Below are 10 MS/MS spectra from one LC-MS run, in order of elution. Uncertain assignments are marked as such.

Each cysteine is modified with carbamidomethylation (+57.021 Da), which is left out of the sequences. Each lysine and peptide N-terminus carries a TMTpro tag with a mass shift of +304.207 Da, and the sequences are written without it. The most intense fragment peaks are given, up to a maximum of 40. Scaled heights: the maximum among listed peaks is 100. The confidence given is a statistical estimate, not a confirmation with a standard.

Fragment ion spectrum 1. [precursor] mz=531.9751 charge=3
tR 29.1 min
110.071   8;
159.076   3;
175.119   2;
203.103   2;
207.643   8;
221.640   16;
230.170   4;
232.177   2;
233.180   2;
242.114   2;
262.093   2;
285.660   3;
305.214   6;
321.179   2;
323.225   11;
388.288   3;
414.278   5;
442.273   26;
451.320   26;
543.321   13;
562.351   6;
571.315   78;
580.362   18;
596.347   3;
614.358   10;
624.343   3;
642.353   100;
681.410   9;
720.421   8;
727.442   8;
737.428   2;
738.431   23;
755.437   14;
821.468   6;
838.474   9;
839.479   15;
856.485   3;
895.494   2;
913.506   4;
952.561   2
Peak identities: 110.071 Imm-H | 159.076 int. TG | 221.640 b1²⁺ | 305.214 whole tag | 414.278 a1 | 442.273 b1 | 451.320 y1 | 543.321 a2 | 562.351 y2-H2O | 571.315 b2 | 580.362 y2 | 614.358 a3 | 624.343 b3-H2O | 642.353 b3 | 681.410 y3 | 720.421 y4-H2O | 727.442 a4 | 737.428 b4-H2O | 738.431 y4 | 755.437 b4 | 821.468 y5-H2O | 838.474 b5-H2O | 839.479 y5 | 856.485 b5 | 895.494 b6-H2O | 913.506 b6 | 952.561 y6
Proposed sequence: HEALTGTEK
Match confidence: 0.99
Could also be: none
Mods: only the fixed ones | Chemical formula: C57[13C]14H118N14[15N]4O22 | Calculated mass: 1592.9019 Da | Matched intensity: 90% | Measured neutral mass: 1592.903 Da

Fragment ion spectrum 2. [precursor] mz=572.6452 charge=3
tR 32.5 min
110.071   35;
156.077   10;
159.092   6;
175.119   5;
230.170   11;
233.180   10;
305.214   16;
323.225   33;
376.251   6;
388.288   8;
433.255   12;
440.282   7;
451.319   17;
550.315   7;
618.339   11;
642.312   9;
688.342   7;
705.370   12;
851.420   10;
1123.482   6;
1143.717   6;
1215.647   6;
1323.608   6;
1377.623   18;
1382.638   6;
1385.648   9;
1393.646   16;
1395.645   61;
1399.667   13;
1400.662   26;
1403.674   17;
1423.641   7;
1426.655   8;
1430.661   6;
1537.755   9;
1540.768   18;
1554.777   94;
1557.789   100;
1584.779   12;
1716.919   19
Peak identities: 159.092 Imm-W | 305.214 whole tag | 376.251 b1 | 433.255 y4²⁺ | 451.319 y1 | 550.315 b3 | 851.420 b5
Proposed sequence: ASSWN(+0.98)REEK
Match confidence: 0.65
Could also be: none
Measured neutral mass: 1714.914 Da

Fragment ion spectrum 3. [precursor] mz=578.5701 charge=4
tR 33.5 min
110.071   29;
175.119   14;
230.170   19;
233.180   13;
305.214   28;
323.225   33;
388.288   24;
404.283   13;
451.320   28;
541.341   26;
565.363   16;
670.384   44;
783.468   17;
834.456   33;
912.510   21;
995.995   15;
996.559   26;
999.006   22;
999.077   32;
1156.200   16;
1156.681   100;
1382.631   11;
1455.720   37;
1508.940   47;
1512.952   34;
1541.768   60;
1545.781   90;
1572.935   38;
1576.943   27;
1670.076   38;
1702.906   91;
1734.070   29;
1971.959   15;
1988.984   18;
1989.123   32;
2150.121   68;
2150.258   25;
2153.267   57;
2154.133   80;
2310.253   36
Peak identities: no ion series assigned
Proposed sequence: none found
Measured neutral mass: 2310.251 Da

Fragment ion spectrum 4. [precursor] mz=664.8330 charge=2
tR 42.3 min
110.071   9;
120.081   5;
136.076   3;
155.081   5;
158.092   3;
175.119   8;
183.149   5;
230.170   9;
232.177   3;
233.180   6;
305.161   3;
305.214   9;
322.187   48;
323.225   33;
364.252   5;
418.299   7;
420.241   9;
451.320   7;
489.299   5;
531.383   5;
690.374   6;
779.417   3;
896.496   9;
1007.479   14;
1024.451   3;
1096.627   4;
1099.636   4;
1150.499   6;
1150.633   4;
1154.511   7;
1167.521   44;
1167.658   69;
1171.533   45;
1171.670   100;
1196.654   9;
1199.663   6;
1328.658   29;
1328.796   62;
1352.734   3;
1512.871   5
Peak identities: 120.081 Imm-F | 158.092 y1-NH3 | 175.119 y1 | 305.161 y2-NH3 | 305.214 whole tag | 322.187 y2 | 489.299 b2 | 690.374 b4 | 1007.479 b7 | 1328.658 parent
Proposed sequence: PSSNMADFR
Match confidence: 0.75
Could also be: none
Measured neutral mass: 1327.651 Da

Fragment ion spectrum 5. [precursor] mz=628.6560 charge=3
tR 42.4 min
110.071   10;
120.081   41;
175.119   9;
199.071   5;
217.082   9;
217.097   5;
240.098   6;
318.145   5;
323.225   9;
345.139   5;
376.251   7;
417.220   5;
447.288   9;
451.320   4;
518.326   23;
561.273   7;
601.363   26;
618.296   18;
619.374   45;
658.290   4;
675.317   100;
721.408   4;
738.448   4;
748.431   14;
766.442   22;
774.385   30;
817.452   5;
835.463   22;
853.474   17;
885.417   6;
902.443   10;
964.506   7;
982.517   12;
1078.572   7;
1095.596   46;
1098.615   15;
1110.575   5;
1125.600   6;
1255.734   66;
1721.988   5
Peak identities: 120.081 Imm-F | 175.119 y1 | 199.071 int. SE-H2O | 217.082 int. SE | 345.139 int. SEQ | 376.251 b1 | 417.220 y5 | 447.288 b2 | 518.326 b3 | 561.273 y7 | 601.363 b4-H2O | 618.296 y8 | 619.374 b4 | 658.290 y9-NH3 | 675.317 y9 | 738.448 a5 | 748.431 b5-H2O | 766.442 b5 | 774.385 y10 | 835.463 b6-H2O | 853.474 b6 | 885.417 y11-NH3 | 902.443 y11 | 964.506 b7-H2O | 982.517 b7 | 1110.575 b8
Proposed sequence: AAATFSEQVGGGSGGAGR
Match confidence: 0.99
Could also be: none
Mods: only the fixed ones | Chemical formula: C72[13C]7H127N23[15N]2O28 | Calculated mass: 1882.9458 Da | Matched intensity: 71% | Protein's organism: Rattus norvegicus | Measured neutral mass: 1882.946 Da

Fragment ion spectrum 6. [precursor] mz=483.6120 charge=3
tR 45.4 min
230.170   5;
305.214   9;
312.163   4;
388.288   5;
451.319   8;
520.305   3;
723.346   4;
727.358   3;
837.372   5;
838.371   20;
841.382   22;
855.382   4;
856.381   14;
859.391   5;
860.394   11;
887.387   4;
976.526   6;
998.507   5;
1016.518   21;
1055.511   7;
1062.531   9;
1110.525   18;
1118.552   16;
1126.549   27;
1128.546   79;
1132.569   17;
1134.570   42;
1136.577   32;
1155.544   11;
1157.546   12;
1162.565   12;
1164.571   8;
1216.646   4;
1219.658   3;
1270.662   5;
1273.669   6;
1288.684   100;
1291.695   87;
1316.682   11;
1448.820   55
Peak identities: no ion series assigned
Proposed sequence: unknown
Measured neutral mass: 1447.814 Da

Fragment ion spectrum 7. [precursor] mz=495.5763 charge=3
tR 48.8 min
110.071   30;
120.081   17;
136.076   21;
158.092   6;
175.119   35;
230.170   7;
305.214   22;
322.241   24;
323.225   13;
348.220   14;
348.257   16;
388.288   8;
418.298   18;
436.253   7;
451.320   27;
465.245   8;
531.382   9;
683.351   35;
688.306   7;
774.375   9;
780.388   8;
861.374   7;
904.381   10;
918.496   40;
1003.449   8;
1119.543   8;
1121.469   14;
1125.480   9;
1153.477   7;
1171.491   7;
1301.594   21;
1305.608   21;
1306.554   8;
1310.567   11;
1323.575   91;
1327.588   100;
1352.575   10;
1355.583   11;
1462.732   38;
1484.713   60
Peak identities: 120.081 Imm-F | 136.076 Imm-Y | 158.092 y1-NH3 | 175.119 y1 | 305.214 whole tag | 465.245 b1 | 683.351 y5 | 904.381 y7-NH3 | 1003.449 y8-NH3 | 1484.713 parent
Proposed sequence: CVSEPTFYR with a sodium ion in place of a proton (+21.982 Da) (unlocalised)
Match confidence: 0.40
Could also be: none
Measured neutral mass: 1483.707 Da

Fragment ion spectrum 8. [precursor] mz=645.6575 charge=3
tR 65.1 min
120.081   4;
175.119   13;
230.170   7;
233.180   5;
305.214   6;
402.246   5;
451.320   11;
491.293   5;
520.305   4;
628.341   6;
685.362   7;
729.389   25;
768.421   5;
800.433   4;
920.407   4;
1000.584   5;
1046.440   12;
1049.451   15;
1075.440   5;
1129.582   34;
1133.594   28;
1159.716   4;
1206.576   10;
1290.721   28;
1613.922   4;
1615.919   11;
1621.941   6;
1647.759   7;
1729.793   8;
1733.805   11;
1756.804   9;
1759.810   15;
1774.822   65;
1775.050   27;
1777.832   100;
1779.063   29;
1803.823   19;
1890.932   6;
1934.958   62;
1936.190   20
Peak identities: 120.081 Imm-F | 175.119 y1 | 305.214 whole tag | 402.246 y3 | 520.305 b2 | 628.341 y5 | 729.389 y6 | 768.421 b4 | 920.407 y8-NH3 | 1206.576 b8 | 1647.759 b12 | 1934.958 parent
Proposed sequence: QSFTMVADTPENLR with a sodium ion in place of a proton (+21.982 Da); the site is not settled
Match confidence: 0.40
Could also be: none
Measured neutral mass: 1933.951 Da

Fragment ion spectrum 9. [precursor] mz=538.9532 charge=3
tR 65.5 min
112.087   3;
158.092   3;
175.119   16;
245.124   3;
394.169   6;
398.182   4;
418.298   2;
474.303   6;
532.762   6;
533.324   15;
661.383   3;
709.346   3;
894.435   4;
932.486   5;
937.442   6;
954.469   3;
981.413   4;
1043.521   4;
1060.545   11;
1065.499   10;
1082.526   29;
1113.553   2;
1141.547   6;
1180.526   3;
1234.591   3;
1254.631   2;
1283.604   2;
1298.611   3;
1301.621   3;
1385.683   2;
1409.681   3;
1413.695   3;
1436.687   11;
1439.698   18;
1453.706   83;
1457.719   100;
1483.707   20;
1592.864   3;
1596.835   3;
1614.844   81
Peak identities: 112.087 Imm-R-NH3 | 158.092 y1-NH3 | 175.119 y1 | 245.124 y2-NH3 | 418.298 b1 | 474.303 y4 | 532.762 y9-H2O²⁺ | 533.324 b2 | 661.383 b3 | 709.346 y6-NH3 | 937.442 y8-NH3 | 954.469 y8 | 1065.499 y9-NH3 | 1082.526 y9 | 1113.553 a7 | 1141.547 b7 | 1180.526 y10-NH3 | 1254.631 b8 | 1614.844 parent
Proposed sequence: LDQPMTEIVSR, carrying a sodium ion in place of a proton (+21.982 Da) at an undetermined site
Match confidence: 0.90
Could also be: none
Measured neutral mass: 1613.838 Da

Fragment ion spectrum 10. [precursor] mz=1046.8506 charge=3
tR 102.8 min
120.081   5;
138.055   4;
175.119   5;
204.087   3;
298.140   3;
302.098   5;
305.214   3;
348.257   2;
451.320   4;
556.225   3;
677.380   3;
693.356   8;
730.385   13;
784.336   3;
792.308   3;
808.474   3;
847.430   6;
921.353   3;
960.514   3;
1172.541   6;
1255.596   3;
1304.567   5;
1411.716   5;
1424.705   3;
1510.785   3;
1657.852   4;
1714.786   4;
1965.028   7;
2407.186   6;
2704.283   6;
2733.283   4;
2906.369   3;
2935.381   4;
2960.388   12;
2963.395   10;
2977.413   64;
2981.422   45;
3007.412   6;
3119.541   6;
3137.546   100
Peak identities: 120.081 Imm-F | 175.119 y1 | 305.214 whole tag | 1255.596 y10 | 1411.716 b10 | 1510.785 b11 | 1657.852 b12
Proposed sequence: EAWAQGLVTEVFPESTFETEVWTR and a sodium ion in place of a proton (+21.982 Da), position not fixed by the fragments
Match confidence: 0.40
Could also be: none
Measured neutral mass: 3137.530 Da

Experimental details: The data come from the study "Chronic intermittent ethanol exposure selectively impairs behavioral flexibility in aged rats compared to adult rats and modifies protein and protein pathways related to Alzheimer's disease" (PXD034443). Biological source: Rattus norvegicus. The sample: material: hippocampus; time: aged (70 weeks old at start); tmt mix: ethanol gavage and water gavage rats; fraction: 22. Proteins were cut into peptides with trypsin. Instrument | Q Exactive HF.